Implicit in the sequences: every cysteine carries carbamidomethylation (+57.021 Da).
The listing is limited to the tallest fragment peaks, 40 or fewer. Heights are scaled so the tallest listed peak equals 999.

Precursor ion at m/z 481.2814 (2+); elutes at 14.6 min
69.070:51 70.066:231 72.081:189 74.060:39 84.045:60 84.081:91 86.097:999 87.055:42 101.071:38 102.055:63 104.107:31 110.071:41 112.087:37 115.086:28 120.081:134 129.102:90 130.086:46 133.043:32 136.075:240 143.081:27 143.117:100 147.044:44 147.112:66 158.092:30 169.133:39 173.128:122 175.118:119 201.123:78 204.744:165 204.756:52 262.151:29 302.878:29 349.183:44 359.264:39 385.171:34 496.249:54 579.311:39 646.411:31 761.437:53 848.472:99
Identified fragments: {"147.11": "y1 +K", "359.26": "y3 +VL", "646.41": "y6 +SLS", "761.44": "y7 +D", "201.12": "b2 +SI", "129.10": "y1-18", "130.09": "y1-17", "385.17": "b4-18", "173.13": "a2", "72.08": "imm(V)", "84.08": "imm(K-17)", "86.10": "imm(L/I)"}
Proposed peptide: SIDSLSVLK (prob. 0.98)
Mods: none | Molecular formula: C42H76N10O15 | Monoisotopic mass: 960.5492 Da | Precursor error: -1.0 ppm | Matched intensity: 49% | Cleavages seen: 4 of 8 | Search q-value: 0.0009 | Protein: Spermatogenesis associated 13 (Spata13, E9Q3I3) | Location: 226-234

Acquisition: Sample: Mus musculus. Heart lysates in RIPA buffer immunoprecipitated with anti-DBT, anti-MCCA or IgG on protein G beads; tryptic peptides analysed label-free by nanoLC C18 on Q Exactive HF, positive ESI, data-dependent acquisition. Recorded for this sample: treatment: anti-MCCA antibody pull-down. Proteins were digested with trypsin. The fragments were produced by HCD.